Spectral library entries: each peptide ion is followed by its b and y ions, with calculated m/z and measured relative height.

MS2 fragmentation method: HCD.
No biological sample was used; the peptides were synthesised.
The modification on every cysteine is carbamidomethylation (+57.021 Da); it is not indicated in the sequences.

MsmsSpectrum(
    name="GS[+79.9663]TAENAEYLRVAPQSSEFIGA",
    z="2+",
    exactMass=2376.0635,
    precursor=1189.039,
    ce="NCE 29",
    mz_array=np.array([260.160, 407.229, 536.271, 935.447, 985.928, 1006.484, 1059.462, 1116.004, 1261.654, 1272.526, 1371.594, 1374.738, 1442.631, 1537.801, 1666.844]),
    intensity_array=np.array([15, 10, 7, 100, 6, 18, 22, 9, 20, 7, 11, 16, 45, 14, 8]),
    assignment=["y3", "y4", "y5", "y9", "b18 2+", "y10", "b19 2+", "b20 2+", "y12", "b11", "b12", "y13", "b13", "y14", "y15"]
)

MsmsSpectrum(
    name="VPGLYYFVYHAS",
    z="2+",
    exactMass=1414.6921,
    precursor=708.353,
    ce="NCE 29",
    mz_array=np.array([197.128, 254.150, 314.146, 367.234, 477.209, 530.297, 576.278, 620.313, 655.832, 658.819, 723.346, 840.429, 886.409, 939.497, 1049.473, 1162.557, 1219.578, 1316.631]),
    intensity_array=np.array([21, 19, 34, 17, 25, 11, 15, 28, 11, 100, 24, 16, 29, 10, 31, 6, 29, 7]),
    assignment=["b2", "b3", "y3", "b4", "y4", "b5", "y5", "b10 2+", "b11 2+", "y11 2+", "y6", "b7", "y7", "b8", "y8", "y9", "y10", "y11"]
)

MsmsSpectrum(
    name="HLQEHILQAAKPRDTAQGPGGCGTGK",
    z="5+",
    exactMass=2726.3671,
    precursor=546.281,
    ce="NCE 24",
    mz_array=np.array([323.159, 362.203, 367.169, 379.701, 395.679, 436.243, 500.272, 522.234, 535.791, 571.309, 579.255, 603.995, 636.277, 646.682, 657.334, 665.689, 729.841, 733.330, 790.351]),
    intensity_array=np.array([7, 7, 89, 7, 46, 4, 18, 7, 14, 11, 14, 21, 39, 50, 4, 100, 7, 25, 21]),
    assignment=["b5 2+", "y4", "y8 2+", "b6 2+", "y9 2+", "b7 2+", "b8 2+", "y5", "b9 2+", "b10 2+", "y6", "b16 3+", "y7", "b17 3+", "y20 3+", "b18 3+", "y15 2+", "y8", "y9"]
)

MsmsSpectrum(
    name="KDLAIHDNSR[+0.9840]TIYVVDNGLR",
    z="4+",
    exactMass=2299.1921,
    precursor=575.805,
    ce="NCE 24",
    mz_array=np.array([175.119, 287.651, 288.203, 337.185, 345.224, 384.532, 386.719, 418.214, 455.909, 459.267, 468.251, 497.751, 510.263, 541.334, 543.286, 574.294, 576.294, 626.818, 653.859, 673.363, 678.393, 683.360, 764.891, 772.431, 793.420, 814.426, 921.473, 935.495]),
    intensity_array=np.array([3, 2, 1, 17, 7, 3, 9, 8, 6, 25, 12, 1, 16, 3, 8, 82, 87, 52, 1, 100, 2, 84, 74, 47, 5, 29, 1, 43]),
    assignment=["y1", "y5 2+", "y2", "y6 2+", "y3", "b10 3+", "y7 2+", "b11 3+", "b12 3+", "y4", "y8 2+", "b9 2+", "b13 3+", "b5", "b14 3+", "y5", "b10 2+", "b11 2+", "y11 2+", "y6", "b6", "b12 2+", "b13 2+", "y7", "b7", "b14 2+", "b16 2+", "y8"]
)

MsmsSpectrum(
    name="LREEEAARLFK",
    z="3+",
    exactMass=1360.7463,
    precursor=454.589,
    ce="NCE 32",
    mz_array=np.array([147.113, 270.192, 294.181, 399.235, 478.251, 482.267, 528.278, 534.793, 608.328, 634.404, 657.320, 834.483]),
    intensity_array=np.array([58, 33, 8, 75, 100, 17, 58, 42, 50, 33, 33, 8]),
    assignment=["y1", "b2", "y2", "b3", "b8 2+", "y8 2+", "b4", "b9 2+", "b10 2+", "y5", "b5", "y7"]
)

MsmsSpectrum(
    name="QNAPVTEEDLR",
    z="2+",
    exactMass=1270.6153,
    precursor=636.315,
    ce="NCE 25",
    mz_array=np.array([175.119, 243.109, 288.203, 314.146, 403.230, 479.746, 510.267, 515.264, 532.273, 661.315, 762.363, 861.431, 958.484, 984.427, 1029.521, 1143.564]),
    intensity_array=np.array([4, 34, 32, 42, 5, 73, 2, 15, 12, 18, 56, 12, 100, 2, 25, 3]),
    assignment=["y1", "b2", "y2", "b3", "y3", "y8 2+", "b5", "y9 2+", "y4", "y5", "y6", "y7", "y8", "b9", "y9", "y10"]
)

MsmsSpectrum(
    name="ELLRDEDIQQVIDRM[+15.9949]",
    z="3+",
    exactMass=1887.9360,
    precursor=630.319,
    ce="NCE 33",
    mz_array=np.array([166.053, 243.134, 275.636, 322.154, 436.211, 437.181, 453.229, 492.753, 512.319, 550.265, 556.783, 620.812, 627.346, 649.334, 670.346, 756.389, 777.392, 823.912, 862.452, 871.416, 905.451, 984.500, 1112.558, 1240.617]),
    intensity_array=np.array([11, 6, 3, 13, 4, 25, 2, 2, 2, 69, 5, 5, 2, 40, 2, 4, 31, 2, 2, 100, 6, 39, 20, 7]),
    assignment=["y1", "b2", "y4 2+", "y2", "b7 2+", "y3", "y7 2+", "b8 2+", "b4", "y4", "b9 2+", "b10 2+", "b5", "y5", "b11 2+", "b6", "y6", "y13 2+", "b14 2+", "b7", "y7", "b8", "b9", "b10"]
)